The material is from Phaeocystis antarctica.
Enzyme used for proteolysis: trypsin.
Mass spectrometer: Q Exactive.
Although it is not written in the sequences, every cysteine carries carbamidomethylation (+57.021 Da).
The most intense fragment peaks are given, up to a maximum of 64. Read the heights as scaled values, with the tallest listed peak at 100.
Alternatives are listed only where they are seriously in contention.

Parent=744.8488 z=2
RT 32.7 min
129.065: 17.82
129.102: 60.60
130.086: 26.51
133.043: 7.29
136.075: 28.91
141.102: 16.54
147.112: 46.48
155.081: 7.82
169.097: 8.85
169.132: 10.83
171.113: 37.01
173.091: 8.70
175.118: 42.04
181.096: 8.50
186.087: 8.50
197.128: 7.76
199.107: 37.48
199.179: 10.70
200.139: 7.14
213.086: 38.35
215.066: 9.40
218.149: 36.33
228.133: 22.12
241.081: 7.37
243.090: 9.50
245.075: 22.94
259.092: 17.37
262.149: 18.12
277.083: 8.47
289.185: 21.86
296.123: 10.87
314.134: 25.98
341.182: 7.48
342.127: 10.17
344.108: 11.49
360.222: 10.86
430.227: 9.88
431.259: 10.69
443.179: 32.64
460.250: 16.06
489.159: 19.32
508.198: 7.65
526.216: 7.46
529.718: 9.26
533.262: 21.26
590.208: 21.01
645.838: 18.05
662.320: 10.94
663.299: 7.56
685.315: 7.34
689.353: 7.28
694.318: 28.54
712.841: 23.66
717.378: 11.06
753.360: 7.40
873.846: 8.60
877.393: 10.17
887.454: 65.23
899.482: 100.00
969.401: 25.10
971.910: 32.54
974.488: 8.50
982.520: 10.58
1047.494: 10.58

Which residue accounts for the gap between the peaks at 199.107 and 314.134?
It works out to 115.027, which fits aspartate (D) (residue mass 115.027).

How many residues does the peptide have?
14 residues.

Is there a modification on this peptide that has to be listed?
Yes. What should be reported: oxidation on M5.

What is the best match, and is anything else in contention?
1) TPDEM[+15.9949]PELEAAAAK: 99%

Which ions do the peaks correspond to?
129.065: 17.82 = none
129.102: 60.60 = y1-H2O
130.086: 26.51 = y1-NH3
133.043: 7.29 = none
136.075: 28.91 = none
141.102: 16.54 = none
147.112: 46.48 = y1
155.081: 7.82 = none
169.097: 8.85 = none
169.132: 10.83 = none
171.113: 37.01 = a2
173.091: 8.70 = none
175.118: 42.04 = none
181.096: 8.50 = b2-H2O
186.087: 8.50 = none
197.128: 7.76 = none
199.107: 37.48 = b2
199.179: 10.70 = none
200.139: 7.14 = y2-H2O
213.086: 38.35 = none
215.066: 9.40 = none
218.149: 36.33 = y2
228.133: 22.12 = none
241.081: 7.37 = none
243.090: 9.50 = none
245.075: 22.94 = none
259.092: 17.37 = none
262.149: 18.12 = none
277.083: 8.47 = none
289.185: 21.86 = y3
296.123: 10.87 = b3-H2O
314.134: 25.98 = b3
341.182: 7.48 = none
342.127: 10.17 = internal-PDE
344.108: 11.49 = none
360.222: 10.86 = y4
430.227: 9.88 = none
431.259: 10.69 = y5
443.179: 32.64 = b4
460.250: 16.06 = none
489.159: 19.32 = internal-PDEM[+15.9949]
508.198: 7.65 = none
526.216: 7.46 = none
529.718: 9.26 = none
533.262: 21.26 = none
590.208: 21.01 = b5
645.838: 18.05 = none
662.320: 10.94 = y13-CH4SO++
663.299: 7.56 = none
685.315: 7.34 = y13-H2O++
689.353: 7.28 = none
694.318: 28.54 = y13++
712.841: 23.66 = precursor-CH4SO++
717.378: 11.06 = none
753.360: 7.40 = none
873.846: 8.60 = none
877.393: 10.17 = none
887.454: 65.23 = none
899.482: 100.00 = y9
969.401: 25.10 = none
971.910: 32.54 = none
974.488: 8.50 = none
982.520: 10.58 = y10-CH4SO
1047.494: 10.58 = none

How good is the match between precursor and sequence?
Expected m/z 744.8480; deviation +1.1 ppm.